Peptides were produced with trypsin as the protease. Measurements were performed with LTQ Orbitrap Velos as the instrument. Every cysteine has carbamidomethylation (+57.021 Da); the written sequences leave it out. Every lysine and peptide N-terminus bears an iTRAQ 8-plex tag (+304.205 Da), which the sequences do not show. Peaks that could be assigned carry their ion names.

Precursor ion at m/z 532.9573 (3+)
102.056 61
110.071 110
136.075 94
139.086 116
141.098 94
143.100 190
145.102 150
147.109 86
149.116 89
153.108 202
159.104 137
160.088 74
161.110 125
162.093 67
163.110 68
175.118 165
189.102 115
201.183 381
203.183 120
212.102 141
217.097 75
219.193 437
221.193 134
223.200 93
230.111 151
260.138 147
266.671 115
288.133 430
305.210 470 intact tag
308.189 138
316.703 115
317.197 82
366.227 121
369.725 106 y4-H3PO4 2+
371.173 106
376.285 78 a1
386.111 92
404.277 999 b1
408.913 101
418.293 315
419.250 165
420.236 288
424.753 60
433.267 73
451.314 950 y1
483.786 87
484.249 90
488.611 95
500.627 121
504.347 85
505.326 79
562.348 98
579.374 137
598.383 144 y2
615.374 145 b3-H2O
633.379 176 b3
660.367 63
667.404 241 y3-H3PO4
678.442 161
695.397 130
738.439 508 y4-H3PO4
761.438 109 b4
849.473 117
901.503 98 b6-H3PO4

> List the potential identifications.
  VQTQAS[Phospho]FK (confident, 99%)

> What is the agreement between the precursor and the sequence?
m/z (calc) = 532.9584; error = -2.1 ppm.

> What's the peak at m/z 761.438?
Identity of m/z 761.438: b4 - the first 4 residues (VQTQ), charge 1+.